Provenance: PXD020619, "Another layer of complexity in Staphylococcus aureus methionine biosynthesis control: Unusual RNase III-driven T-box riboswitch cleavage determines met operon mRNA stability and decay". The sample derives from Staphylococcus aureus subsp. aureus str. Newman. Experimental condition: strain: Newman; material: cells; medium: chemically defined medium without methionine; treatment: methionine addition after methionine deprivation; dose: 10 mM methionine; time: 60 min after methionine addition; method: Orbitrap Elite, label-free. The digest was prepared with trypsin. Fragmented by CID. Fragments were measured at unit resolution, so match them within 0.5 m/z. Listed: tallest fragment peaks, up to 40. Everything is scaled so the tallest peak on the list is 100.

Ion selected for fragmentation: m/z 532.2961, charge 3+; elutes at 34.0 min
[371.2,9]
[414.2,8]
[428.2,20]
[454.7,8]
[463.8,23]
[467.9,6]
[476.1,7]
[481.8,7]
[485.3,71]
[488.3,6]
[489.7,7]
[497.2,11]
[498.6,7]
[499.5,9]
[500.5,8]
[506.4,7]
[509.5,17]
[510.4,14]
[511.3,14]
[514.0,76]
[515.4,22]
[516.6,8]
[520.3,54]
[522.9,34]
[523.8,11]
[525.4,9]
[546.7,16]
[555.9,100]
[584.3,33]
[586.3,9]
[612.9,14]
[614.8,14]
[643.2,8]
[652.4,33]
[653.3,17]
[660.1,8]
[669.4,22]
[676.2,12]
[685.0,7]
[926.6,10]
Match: M[Oxidation]KPAAPGTGVIAGGPVR
Confidence in the match: 99%
Calculated monoisotopic mass: 1593.8661 Da; Precursor mass error: +0.2 ppm; Matched intensity: 55%; Backbone bonds with an ion: 6 of 16; Protein match: Small ribosomal subunit protein uS5 (rpsE, A6QJ75); Residues: 96-112; Measured neutral mass: 1593.866 Da; Order not fixed by the main ion series: M1-A5, P6-G9, V10-I11, P15-R17
Assigned peaks:
371.2 y3+
414.2 b9++
428.2 y4+
454.7 b10-H2O++ or y10-H2O++
463.8 b10++ or y10++
485.3 y5+
497.2 b5-H2O+
515.4 b5+
516.6 b5+ M+1
520.3 b11++
546.7 b12-H2O++
555.9 b12++
584.3 b13++
612.9 b14++
669.4 y7+ or b7+
926.6 y10+ or b10+